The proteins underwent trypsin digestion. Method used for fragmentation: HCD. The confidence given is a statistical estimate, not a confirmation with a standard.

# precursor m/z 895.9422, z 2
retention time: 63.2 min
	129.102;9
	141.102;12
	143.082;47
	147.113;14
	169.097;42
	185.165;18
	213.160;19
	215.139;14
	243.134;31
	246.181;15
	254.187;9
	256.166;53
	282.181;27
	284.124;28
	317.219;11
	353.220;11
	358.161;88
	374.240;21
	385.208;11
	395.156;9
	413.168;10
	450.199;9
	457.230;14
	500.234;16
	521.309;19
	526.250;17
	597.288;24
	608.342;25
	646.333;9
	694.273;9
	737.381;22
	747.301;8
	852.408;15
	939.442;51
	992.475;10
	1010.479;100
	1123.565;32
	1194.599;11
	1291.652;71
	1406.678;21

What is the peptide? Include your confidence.
[Carbamyl]-VLEDPAIASDESFGAVK
Assignment confidence: 99%

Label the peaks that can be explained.
y_1-H2O (129.102), int(PA-CO) (141.102), b_1 (143.082), y_1 (147.113), int(PA) (169.097), int(LE-CO) (215.139), int(LE) (243.134), y_2 (246.181), b_2 (256.166), int(PAI) (282.181), int(DPA) (284.124), y_3 (317.219), int(PAIA) (353.220), int(LED) (358.161), y_4 (374.240), b_3 (385.208), int(EDPA) (413.168), b_4 (500.234), y_5 (521.309), b_5 (597.288), y_6 (608.342), y_13 2+ (646.333), y_7 (737.381), y_8 (852.408), y_9 (939.442), y_10-H2O (992.475), y_10 (1010.479), y_11 (1123.565), y_12 (1194.599), y_13 (1291.652), y_14 (1406.678)

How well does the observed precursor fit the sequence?
Calculated m/z 895.9440 implies an error of -2.0 ppm.